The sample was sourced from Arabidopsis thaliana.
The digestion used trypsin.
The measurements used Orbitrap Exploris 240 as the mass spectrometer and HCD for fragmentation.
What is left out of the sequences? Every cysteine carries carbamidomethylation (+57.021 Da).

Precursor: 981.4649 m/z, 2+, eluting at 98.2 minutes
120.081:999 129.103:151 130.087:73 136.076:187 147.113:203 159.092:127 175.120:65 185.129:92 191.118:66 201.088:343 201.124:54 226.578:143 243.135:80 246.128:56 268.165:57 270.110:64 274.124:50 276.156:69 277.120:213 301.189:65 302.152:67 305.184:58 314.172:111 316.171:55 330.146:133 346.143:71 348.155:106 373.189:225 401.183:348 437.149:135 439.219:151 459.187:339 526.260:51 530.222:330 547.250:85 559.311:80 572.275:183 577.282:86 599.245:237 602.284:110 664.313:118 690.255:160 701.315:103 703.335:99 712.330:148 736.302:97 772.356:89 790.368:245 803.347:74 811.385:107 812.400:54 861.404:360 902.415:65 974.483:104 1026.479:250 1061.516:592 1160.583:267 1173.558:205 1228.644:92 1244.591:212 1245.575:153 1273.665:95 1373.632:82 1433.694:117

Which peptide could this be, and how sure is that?
QFAELEAFSQFSSDLDK (very high)

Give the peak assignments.
120.081 = imm. F | 129.103 = y1-18 | 130.087 = y1-17 | 147.113 = y1 | 314.172 = int. AEL | 330.146 = b3-17 | 348.155 = int. FAE | 459.187 = b4-17 | 572.275 = b5-17 | 577.282 = y5 | 664.313 = y6 | 701.315 = b6-17 | 772.356 = b7-17 | 811.385 = y7 | 1026.479 = y9 | 1173.558 = y10 | 1244.591 = y11 | 1373.632 = y12

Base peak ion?
It is imm. F at m/z 120.081: the immonium ion of phenylalanine.

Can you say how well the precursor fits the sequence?
Theoretical m/z = 981.4600, thus error = +5.0 ppm.

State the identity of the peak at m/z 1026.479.
m/z 1026.479 represents y9, namely the last 9 residues (SQFSSDLDK), charge 1+.

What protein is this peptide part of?
ATP synthase subunit alpha, chloroplastic (atpA, P56757), residues 389 to 405.